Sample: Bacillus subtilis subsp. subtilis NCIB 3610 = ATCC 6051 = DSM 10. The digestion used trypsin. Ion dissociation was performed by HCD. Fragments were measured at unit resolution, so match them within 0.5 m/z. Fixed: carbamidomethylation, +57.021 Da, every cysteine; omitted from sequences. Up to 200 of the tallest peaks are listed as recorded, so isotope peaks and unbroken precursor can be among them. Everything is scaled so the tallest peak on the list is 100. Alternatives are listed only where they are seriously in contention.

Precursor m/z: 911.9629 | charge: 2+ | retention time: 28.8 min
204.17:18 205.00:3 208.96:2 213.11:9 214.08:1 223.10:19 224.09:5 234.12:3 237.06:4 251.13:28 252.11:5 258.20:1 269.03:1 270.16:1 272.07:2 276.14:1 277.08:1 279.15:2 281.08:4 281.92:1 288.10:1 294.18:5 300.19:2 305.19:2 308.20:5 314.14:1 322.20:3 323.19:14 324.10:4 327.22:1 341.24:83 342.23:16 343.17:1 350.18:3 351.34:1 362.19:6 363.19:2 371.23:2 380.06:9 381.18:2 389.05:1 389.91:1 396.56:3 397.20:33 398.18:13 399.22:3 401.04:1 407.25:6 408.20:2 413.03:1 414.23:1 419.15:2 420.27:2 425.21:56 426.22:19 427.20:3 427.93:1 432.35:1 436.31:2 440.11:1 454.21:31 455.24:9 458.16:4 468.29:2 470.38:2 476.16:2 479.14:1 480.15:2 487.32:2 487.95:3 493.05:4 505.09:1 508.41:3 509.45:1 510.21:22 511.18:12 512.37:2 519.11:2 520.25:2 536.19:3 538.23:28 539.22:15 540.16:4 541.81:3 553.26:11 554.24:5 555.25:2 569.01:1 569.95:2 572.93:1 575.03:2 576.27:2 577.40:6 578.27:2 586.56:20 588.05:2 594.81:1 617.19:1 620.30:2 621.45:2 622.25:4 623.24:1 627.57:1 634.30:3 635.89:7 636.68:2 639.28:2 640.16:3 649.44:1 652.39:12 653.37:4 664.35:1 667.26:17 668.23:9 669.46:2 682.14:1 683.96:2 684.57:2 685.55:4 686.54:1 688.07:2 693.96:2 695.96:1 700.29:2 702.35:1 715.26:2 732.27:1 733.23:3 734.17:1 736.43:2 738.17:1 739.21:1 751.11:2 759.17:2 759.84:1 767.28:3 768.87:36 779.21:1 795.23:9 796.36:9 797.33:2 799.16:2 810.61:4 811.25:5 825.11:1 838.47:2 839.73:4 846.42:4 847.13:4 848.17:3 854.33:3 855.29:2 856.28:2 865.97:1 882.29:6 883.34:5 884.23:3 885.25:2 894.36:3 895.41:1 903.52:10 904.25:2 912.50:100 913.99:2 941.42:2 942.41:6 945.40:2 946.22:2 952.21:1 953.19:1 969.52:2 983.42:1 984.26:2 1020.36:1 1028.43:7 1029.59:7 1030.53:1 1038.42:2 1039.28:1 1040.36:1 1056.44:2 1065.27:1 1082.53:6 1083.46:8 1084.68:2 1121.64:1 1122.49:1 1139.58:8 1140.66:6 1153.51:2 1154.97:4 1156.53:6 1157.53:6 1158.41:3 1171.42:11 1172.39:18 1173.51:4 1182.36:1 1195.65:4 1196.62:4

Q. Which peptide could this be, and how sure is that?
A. MGVHIEQSSSDVVIHGK
Reliability: secure, 99%

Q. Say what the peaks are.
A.
ion	m/z
y2	204.17
y3-H2O	323.19
y3	341.24
a4	397.20
b4	425.21
b4 isotope	426.22
y4	454.21
y4 isotope	455.24
a5	510.21
b5-H2O	520.25
b5	538.23
y5	553.26
y5 isotope	554.24
a6	639.28
y6	652.39
y6 isotope	653.37
b6	667.26
b6 isotope	668.23
y14++	768.87
b7	795.23
b8	882.29
y10	1028.43
b10-H2O	1038.42
b10-H2O isotope	1039.28
b10	1056.44
y11-NH3	1139.58
y11-NH3 isotope	1140.66
y11	1156.53
y11 isotope	1157.53
b11	1171.42

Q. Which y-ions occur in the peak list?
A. y2, y3, y4, y5, y6, y10, y11 and y14.

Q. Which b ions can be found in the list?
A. b4, b5, b6, b7, b8, b10 and b11.